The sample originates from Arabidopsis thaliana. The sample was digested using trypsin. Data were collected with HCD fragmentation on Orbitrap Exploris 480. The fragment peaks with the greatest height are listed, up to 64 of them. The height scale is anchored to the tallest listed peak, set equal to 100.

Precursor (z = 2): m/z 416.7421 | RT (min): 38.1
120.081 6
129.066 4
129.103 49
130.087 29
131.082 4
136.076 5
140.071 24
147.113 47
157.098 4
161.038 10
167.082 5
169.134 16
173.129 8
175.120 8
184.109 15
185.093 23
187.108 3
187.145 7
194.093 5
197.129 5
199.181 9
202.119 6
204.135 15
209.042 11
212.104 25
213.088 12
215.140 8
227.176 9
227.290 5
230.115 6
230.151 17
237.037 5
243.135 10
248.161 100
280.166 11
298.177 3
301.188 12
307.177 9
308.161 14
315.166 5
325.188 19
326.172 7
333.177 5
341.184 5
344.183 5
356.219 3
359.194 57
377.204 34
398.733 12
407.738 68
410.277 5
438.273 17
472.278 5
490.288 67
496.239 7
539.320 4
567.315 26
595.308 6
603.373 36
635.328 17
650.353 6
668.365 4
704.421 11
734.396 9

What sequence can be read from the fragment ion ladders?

In neutral form, the 2+ precursor at m/z 416.7421 has a mass of 831.470 Da.

The y ions, taken from the C-terminus, build up from water plus a proton (19.018):
y1 147.113: +128.095 = K
y2 248.161: +101.048 = T
y3 377.204: +129.043 = E
y4 490.288: +113.084 = L/I
y5 603.373: +113.085 = L/I
y6 704.421: +101.048 = T
Gap between the last y ion and the whole peptide (MH+): 128.06 = Q

Matched peptide: QTLLETK. Calculated mass: 831.470 Da. The masses do not tell L from I, so that choice is not read from the ladders.

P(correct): 99%
Peak labels: [(129.103, "y1-H2O"), (130.087, "y1-NH3"), (147.113, "y1"), (187.145, "internal TL-CO"), (197.129, "internal TL-H2O"), (199.181, "internal LL-CO"), (202.119, "a2"), (212.104, "b2-H2O"), (213.088, "b2-NH3"), (215.140, "internal TL"), (227.176, "internal LL"), (230.115, "b2"), (230.151, "y2-H2O"), (243.135, "internal LE"), (248.161, "y2"), (325.188, "b3-H2O"), (326.172, "b3-NH3"), (344.183, "internal LET"), (356.219, "internal LLE"), (359.194, "y3-H2O"), (377.204, "y3"), (407.738, "parent-H2O++"), (438.273, "b4-H2O"), (472.278, "y4-H2O"), (490.288, "y4"), (567.315, "b5-H2O"), (603.373, "y5"), (668.365, "b6-H2O"), (704.421, "y6")]